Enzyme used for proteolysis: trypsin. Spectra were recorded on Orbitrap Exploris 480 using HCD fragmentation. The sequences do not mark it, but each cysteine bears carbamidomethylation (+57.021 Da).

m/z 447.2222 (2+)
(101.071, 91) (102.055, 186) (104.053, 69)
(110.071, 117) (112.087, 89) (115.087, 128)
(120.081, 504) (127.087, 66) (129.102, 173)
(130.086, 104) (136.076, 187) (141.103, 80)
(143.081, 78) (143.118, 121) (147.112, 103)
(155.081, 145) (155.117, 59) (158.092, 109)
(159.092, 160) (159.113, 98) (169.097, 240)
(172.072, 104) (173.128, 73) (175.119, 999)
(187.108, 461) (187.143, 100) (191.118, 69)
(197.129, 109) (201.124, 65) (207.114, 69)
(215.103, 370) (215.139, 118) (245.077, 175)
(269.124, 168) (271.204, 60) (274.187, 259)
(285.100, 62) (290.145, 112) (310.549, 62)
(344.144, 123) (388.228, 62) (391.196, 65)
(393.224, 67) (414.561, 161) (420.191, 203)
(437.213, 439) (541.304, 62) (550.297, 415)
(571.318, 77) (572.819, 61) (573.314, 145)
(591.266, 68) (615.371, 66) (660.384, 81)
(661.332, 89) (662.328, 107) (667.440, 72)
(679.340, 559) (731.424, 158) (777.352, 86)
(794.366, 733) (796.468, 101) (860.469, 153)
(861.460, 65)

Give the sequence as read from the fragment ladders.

The precursor, m/z 447.2222 with charge state 2+, has neutral mass 892.430 Da.

y series from the C-terminal end, starting value H2O + H+ (19.018):
y1 175.119: +156.101 = R
y2 290.145: +115.026 = D
y3 437.213: +147.068 = F
y4 550.297: +113.084 = L/I
y5 679.340: +129.043 = E
y6 794.366: +115.026 = D
The last y ion falls 99.07 short of MH+, which corresponds to V

Here is the b series, read from the N-terminus and starting from a proton (1.007):
b2 215.103: +214.096 = possibly D + V
b3 344.144: +129.041 = E

The spectrum matches VDEIFDR, whose calculated mass is 892.429 Da. The mass differences alone cannot distinguish L from I.

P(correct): 0.99
What each peak is: 102.055 [E immonium], 112.087 [R-NH3 immonium], 120.081 [F immonium], 158.092 [y1-NH3], 175.119 [y1], 187.108 [a2], 215.103 [b2], 245.077 [int. DE], 290.145 [y2], 344.144 [b3], 420.191 [y3-NH3], 437.213 [y3], 550.297 [y4], 661.332 [y5-H2O], 679.340 [y5], 794.366 [y6]